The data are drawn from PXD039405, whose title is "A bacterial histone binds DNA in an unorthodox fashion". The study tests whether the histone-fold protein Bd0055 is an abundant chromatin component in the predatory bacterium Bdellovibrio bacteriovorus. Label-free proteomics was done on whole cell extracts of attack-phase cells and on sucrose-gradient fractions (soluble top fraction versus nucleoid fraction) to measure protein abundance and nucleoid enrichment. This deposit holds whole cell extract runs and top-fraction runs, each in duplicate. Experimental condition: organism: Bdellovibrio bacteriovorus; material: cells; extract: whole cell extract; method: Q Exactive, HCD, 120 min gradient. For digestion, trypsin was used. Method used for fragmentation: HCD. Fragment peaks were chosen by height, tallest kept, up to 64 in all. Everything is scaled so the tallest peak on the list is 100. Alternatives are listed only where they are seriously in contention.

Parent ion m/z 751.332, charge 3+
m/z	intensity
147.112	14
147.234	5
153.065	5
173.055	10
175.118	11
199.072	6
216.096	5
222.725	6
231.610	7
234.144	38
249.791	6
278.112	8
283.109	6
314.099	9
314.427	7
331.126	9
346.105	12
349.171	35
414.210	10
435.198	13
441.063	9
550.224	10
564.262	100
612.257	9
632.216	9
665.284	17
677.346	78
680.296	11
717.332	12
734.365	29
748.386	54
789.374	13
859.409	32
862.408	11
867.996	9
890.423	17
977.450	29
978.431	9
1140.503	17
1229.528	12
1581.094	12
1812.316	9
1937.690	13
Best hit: GDQEIHSLM[Oxidation]DSM[Oxidation]QAISQDSK
P(correct): 0.90
PTMs: oxidation on M9 and oxidation on M12
Molecular formula: C89H146N26O38S2
Share of listed intensity explained: 55%
Backbone bonds with an ion: 9 of 19
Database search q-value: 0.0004
Source protein: Methyl-accepting chemotaxis protein (mcpA, Q6URH8)
Residues: 254-273
Measured neutral mass: 2250.974 Da
Identified fragments: 147.112 y1+, 234.144 y2+, 349.171 y3+, 564.262 y5+, 677.346 y6+, 748.386 y7+, 173.055 b2+, 680.296 b6+, 1229.528 b11+, 859.409 y8-NH3+, 862.408 b8-H2O+, 216.096 internal SQ, 331.126 internal SQD